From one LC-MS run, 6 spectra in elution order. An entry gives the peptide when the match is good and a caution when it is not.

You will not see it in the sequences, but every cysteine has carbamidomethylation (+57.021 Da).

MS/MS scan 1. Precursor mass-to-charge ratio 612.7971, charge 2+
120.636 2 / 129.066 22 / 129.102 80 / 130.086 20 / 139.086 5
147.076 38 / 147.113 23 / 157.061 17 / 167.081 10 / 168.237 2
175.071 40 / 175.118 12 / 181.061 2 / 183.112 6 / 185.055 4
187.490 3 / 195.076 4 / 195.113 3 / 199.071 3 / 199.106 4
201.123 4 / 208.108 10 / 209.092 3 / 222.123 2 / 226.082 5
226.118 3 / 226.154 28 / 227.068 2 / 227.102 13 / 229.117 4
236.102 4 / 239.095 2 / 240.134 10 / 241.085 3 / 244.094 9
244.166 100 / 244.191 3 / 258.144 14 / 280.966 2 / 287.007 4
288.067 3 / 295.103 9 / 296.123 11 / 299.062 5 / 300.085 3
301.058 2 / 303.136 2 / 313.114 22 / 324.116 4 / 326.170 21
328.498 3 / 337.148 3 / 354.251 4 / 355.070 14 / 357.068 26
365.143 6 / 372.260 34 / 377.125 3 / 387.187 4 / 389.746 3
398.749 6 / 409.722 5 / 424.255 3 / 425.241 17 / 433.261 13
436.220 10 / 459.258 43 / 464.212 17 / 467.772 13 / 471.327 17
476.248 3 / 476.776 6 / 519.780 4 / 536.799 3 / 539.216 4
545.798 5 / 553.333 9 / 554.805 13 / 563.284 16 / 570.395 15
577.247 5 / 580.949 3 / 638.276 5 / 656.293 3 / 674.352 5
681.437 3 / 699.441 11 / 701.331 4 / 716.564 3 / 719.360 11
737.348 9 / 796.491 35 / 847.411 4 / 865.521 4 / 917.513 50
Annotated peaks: y2 (244.166), y1-H2O (129.102), b2 (175.071), a2 (147.076), y7 (796.491), y3 (372.260), y2-H2O (226.154), y1 (147.113), int PEV (326.170), y1-NH3 (130.086), int PEVV (425.241), b2-H2O (157.061), y4 (471.327), y5 (570.395), y8-H3PO4²⁺ (433.261), y6 (699.441), b3-H2O (244.094), int PEVVK (553.333), y7²⁺ (398.749), y9-H3PO4²⁺ (476.776), y3-H2O (354.251), b7-H3PO4 (656.293), y7-H2O²⁺ (389.746)
Candidate: SSSS[+79.9663]PEVVKPK, high, 95%
Mods: phosphorylation on S4; Elemental formula: C49H86N13O21P

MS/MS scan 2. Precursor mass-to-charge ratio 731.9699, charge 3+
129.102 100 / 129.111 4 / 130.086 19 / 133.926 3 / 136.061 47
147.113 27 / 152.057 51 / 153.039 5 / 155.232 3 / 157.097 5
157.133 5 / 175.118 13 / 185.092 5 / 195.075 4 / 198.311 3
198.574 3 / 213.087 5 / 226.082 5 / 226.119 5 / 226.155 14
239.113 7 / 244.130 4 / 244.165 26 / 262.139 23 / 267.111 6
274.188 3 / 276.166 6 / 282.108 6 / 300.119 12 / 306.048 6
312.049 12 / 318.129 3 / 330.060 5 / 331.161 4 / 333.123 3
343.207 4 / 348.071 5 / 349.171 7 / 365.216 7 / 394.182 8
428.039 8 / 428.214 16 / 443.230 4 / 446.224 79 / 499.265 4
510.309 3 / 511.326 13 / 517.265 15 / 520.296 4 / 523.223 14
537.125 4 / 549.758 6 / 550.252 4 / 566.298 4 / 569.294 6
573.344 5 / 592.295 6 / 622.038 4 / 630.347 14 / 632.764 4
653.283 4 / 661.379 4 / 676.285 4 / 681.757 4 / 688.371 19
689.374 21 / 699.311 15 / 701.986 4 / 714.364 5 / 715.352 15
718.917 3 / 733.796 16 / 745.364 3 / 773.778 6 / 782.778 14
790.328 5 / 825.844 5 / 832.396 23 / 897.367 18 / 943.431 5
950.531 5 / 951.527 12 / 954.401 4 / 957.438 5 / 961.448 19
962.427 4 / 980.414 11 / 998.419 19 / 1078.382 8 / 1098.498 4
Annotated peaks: y1-H2O (129.102), y4 (446.224), y1 (147.113), y8 (832.396), y2 (262.139), y1-NH3 (130.086), y9 (961.448), b10-H3PO4 (998.419), b9-H3PO4 (897.367), b14-H3PO4²⁺ (733.796), y4-H2O (428.214), parent-H3PO4³⁺ (699.311), y5 (517.265), b5-H3PO4 (523.223), b14²⁺ (782.778), y6 (630.347), int PSD (300.119), b4-H3PO4 (394.182), b10-H2O (1078.382), y3 (349.171), int TH (239.113), b14-H2O²⁺ (773.778), y10²⁺ (549.758), int PSD-H2O (282.108), int HE (267.111), b15-H3PO4²⁺ (790.328), b16-H3PO4²⁺ (825.844), y9-H2O (943.431), int PS-CO (157.097), int PS (185.092), y2-H2O (244.130), y3-H2O (331.161), b13-H3PO4²⁺ (676.285), b12²⁺ (681.757), b12-H3PO4²⁺ (632.764), y10 (1098.498), y7 (745.364), int SET (318.129)
Candidate: [-17.0265]-QRGS[+79.9663]ETGSETHESDLAPSDK, low, 45%; alternatively [-17.0265]-QRGSETGS[+79.9663]ETHESDLAPSDK, low, 45%; alternatively [-17.0265]-QRGSET[+79.9663]GSETHESDLAPSDK, very low, 5%

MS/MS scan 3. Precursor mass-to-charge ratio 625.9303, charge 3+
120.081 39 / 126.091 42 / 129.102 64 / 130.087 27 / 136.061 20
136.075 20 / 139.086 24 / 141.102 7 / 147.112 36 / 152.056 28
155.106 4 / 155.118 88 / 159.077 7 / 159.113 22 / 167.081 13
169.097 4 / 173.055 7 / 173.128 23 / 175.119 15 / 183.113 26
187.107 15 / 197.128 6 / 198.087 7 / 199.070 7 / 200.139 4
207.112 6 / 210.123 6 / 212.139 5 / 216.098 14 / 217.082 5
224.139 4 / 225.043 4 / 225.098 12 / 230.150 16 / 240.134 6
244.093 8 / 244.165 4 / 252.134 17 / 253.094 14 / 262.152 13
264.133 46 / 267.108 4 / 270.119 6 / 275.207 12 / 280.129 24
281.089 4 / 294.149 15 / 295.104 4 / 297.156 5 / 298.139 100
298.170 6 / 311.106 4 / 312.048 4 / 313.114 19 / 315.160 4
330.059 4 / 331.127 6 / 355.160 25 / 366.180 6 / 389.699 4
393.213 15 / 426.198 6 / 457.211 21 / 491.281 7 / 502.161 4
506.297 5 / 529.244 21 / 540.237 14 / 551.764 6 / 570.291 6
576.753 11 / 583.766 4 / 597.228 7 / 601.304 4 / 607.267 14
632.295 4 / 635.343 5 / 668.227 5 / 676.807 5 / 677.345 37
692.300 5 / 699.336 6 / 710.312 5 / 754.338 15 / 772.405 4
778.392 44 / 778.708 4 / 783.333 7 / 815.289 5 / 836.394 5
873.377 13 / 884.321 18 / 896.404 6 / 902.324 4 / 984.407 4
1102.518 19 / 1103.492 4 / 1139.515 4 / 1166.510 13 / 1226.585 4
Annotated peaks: b3-H3PO4 (298.139), y1-H2O (129.102), y1 (147.112), y1-NH3 (130.087), b2-H3PO4 (183.113), b4-H3PO4 (355.160), y3 (457.211), immonium Y (136.075), int SEN-H2O (313.114), y9-CH4SO (1102.518), y2-CH4SO (230.150), y2 (294.149), y3-CH4SO (393.213), y8²⁺ (540.237), a2 (253.094), int GAS (216.098), y9 (1166.510), int DGA (244.093), int GAS-H2O (198.087), y9-CH4SO²⁺ (551.764), int SEN (331.127), y4 (570.291), y5 (699.336), b5-H3PO4 (426.198), y4-CH4SO (506.297), y6 (836.394), y11²⁺ (676.807), y9²⁺ (583.766), b2 (281.089)
Candidate: S[+79.9663]LDGASVSENHEIYM[+15.9949]K, very high, 99%
Mods: phosphorylation on S1 and oxidation on M15; Elemental formula: C75H119N20O32PS

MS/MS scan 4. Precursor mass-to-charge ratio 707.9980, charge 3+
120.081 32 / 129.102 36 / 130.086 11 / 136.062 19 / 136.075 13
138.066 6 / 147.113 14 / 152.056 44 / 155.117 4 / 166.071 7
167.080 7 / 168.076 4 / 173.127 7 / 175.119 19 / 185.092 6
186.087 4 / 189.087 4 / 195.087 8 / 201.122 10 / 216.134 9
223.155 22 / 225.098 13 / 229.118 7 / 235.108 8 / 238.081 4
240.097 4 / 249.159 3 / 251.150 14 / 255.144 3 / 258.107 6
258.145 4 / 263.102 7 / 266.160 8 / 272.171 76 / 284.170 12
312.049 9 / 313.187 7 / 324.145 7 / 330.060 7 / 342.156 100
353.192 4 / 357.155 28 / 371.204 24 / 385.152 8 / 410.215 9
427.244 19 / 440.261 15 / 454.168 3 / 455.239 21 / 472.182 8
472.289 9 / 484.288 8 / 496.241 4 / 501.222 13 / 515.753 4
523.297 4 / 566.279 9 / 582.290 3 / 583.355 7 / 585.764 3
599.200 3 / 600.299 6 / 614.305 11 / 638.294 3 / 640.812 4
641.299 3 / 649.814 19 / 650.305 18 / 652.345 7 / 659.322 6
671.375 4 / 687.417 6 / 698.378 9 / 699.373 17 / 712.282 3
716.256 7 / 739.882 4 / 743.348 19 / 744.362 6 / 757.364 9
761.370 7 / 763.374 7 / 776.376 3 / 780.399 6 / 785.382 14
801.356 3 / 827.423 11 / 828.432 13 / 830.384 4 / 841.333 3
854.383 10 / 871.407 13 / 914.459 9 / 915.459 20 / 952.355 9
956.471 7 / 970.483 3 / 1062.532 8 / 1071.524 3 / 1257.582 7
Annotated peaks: b3 (342.156), y2 (272.171), immonium F (120.081), b4 (455.239), y6-H3PO4 (743.348), y1 (175.119), a4 (427.244), y14-H3PO4²⁺ (785.382), y7-H3PO4 (871.407), y4-H3PO4 (501.222), y5-H3PO4 (614.305), y7-NH3 (952.355), y11-H3PO4 (1257.582), b3-H2O (324.145), int PSK (313.187), int PSKGET (600.299), y8-H3PO4 (970.483), y5 (712.282), y2-NH3 (255.144), y6 (841.333), y4 (599.200), y9-H3PO4 (1071.524)
Candidate: FGHIPSKGETVQEICS[+79.9663]PR, very high, 99%
Mods: phosphorylation on S16; Elemental formula: C88H141N26O31PS

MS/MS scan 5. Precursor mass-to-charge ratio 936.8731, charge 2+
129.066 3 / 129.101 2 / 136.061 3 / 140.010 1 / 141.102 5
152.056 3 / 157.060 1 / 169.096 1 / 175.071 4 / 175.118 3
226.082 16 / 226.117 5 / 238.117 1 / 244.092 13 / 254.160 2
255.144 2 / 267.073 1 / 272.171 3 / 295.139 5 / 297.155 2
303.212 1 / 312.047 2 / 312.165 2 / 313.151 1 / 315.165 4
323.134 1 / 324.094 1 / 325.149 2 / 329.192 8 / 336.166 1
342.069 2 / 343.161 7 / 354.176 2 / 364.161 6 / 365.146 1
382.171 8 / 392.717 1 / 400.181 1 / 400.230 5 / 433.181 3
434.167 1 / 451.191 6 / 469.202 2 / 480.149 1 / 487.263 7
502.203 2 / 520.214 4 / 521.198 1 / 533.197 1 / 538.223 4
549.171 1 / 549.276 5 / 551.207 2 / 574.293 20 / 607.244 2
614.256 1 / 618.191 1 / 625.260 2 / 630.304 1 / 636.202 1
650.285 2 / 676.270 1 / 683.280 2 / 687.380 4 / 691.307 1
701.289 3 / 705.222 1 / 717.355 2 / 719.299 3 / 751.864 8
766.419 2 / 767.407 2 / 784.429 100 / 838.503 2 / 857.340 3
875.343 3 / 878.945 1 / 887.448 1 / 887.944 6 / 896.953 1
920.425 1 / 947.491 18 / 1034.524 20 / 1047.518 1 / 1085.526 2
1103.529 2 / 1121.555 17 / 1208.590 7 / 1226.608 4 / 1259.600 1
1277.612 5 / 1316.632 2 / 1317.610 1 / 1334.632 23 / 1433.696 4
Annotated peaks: y8 (784.429), y14-H3PO4 (1334.632), y10 (1034.524), y6 (574.293), y9 (947.491), y11 (1121.555), b3-H3PO4 (244.092), y3 (329.192), y12 (1208.590), b4-H3PO4 (343.161), y5 (487.263), y13-H3PO4 (1277.612), y4 (400.230), int AGP (226.117), y7 (687.380), b2 (175.071), y15-H3PO4 (1433.696), y2 (272.171), int AG (129.066), y1 (175.118), y8-H2O (766.419), y15-H3PO4²⁺ (717.355), y8-NH3 (767.407), y2-H2O (254.160), y3-NH3 (312.165), b3 (342.069), y2-NH3 (255.144), b5-H3PO4 (400.181), b5-H2O (480.149), int S[+79.9663]V (267.073), int SAGP (313.151), int S[+79.9663]VG (324.094), b2-H2O (157.060)
Candidate: SSS[+79.9663]VGS[+79.9663]SSSYPISSAGPR, high, 85%; alternatively SS[+79.9663]SVGS[+79.9663]SSSYPISSAGPR, very low, 10%
Mods: phosphorylation on S3 and phosphorylation on S6; Elemental formula: C70H115N21O35P2

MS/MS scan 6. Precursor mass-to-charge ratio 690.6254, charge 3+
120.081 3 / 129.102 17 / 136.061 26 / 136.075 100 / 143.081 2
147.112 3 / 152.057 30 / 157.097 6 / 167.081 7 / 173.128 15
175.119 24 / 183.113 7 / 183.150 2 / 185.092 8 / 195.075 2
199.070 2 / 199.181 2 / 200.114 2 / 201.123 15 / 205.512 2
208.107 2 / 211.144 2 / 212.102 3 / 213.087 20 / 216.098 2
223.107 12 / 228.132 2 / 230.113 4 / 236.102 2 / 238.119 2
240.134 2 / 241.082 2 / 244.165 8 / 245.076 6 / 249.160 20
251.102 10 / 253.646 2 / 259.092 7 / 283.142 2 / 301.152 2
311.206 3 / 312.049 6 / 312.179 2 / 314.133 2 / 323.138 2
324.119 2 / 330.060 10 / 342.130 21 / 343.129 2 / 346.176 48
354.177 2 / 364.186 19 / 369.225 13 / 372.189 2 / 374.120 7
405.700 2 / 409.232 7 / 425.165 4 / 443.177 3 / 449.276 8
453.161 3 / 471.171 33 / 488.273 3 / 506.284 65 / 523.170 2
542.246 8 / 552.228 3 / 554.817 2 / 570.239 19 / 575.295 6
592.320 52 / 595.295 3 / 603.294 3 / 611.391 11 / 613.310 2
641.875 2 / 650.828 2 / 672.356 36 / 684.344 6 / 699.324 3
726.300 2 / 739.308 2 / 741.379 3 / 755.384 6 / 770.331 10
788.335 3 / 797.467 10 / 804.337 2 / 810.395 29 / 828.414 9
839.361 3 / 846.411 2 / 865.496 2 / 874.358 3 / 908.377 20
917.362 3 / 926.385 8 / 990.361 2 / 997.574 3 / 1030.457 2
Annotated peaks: immonium Y (136.075), y4 (506.284), b3-H2O (346.176), y6-H3PO4 (672.356), int PDEE (471.171), y1 (175.119), int PDE (342.130), b3 (364.186), int PDEEV (570.239), a2 (173.128), b2 (201.123), y6 (770.331), y8-H3PO4 (926.385), b2-H2O (183.113), int DEE (374.120), y3 (409.232), y7-H3PO4 (839.361), y4-H2O (488.273), int PDE-H2O (324.119), y4²⁺ (253.646), y2 (312.179)
Candidate: ISYIPDEEVSS[+79.9663]PS[+79.9663]PPHR, high, 90%; alternatively ISYIPDEEVS[+79.9663]SPS[+79.9663]PPHR, very low, 5%
Mods: phosphorylation on S11 and phosphorylation on S13; Elemental formula: C84H130N22O35P2

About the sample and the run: This one is from Mus musculus. Sample details: extract: phosphopeptides (titanium dioxide enrichment). Protein digestion was performed with trypsin. Mass spectrometer: Q Exactive.